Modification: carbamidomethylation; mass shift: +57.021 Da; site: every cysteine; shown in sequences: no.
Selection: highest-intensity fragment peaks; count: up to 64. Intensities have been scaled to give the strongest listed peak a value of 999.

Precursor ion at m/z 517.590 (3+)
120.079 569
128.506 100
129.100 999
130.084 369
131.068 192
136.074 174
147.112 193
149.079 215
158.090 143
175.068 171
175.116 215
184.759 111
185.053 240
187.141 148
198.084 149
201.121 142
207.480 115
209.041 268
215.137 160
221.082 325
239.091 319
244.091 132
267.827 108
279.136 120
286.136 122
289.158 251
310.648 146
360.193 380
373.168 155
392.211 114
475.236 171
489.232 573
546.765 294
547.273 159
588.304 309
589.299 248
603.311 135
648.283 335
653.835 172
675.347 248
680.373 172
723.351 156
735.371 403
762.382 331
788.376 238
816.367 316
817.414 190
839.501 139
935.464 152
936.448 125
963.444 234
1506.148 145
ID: AYRPCPAFVEAGGR
Confidence in the match: almost certain
Modified residues: only the fixed ones
Formula: C68H103N21O19S
Calculated mass: 1549.7460 Da
Intensity explained: 37%
Cleavages seen: 8 of 13
Precursor neutral mass: 1549.748 Da
Stretches of unproven order: A1-C5
Assignments: immonium F at 120.079 | immonium Y at 136.074 | y(1)-17 at 158.090 | y(1) at 175.116 | y(6)-17^2+ at 286.136 | y(3) at 289.158 | y(4) at 360.193 | b(6)^2+ at 373.168 | y(5) at 489.232 | y(6) at 588.304 | b(5) at 648.283 | y(7) at 735.371 | a(7) at 788.376 | b(7) at 816.367 | b(8) at 963.444

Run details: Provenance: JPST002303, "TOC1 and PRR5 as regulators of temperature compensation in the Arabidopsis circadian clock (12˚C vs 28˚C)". The sample is from Arabidopsis thaliana. Digestion of the proteins employed trypsin. Tandem mass spectra were obtained on Orbitrap Exploris 480 by means of HCD fragmentation.